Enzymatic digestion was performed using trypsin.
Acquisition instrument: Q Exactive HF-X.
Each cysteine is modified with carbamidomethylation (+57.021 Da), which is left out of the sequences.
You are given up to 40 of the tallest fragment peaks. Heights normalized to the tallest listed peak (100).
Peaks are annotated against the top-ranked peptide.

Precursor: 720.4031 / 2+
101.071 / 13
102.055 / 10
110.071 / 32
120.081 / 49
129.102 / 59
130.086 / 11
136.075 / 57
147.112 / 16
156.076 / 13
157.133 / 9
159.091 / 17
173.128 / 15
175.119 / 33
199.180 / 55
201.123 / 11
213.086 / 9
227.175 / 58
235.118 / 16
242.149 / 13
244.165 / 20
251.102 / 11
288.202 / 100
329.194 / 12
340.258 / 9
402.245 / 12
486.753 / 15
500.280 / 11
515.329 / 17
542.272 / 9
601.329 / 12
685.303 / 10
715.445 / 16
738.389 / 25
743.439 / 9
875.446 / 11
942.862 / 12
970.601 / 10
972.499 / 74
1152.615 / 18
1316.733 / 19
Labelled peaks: Imm-Q 101.07, Imm-H 110.07, y1 175.12, a2 199.18, int PD 213.09, b2 227.18, int PH 235.12, int IQ 242.15, y2 288.20, b3 340.26, y8++ 486.75, y4 500.28, y9-NH3++ 542.27, y5 601.33, int PHHTPD 685.30, y6 738.39, y7 875.45, y8 972.50, b10 1152.62
Peptide call: LLIQPHHTPDLR, probability 90%
Molecular formula: C65H106N20O17 | Error: -8.9 ppm | Bonds covered: 9 of 11 | Precursor neutral mass: 1438.792 Da | Peptide ends: one end was not made by the enzyme | Order not shown by the fragments: P9-D10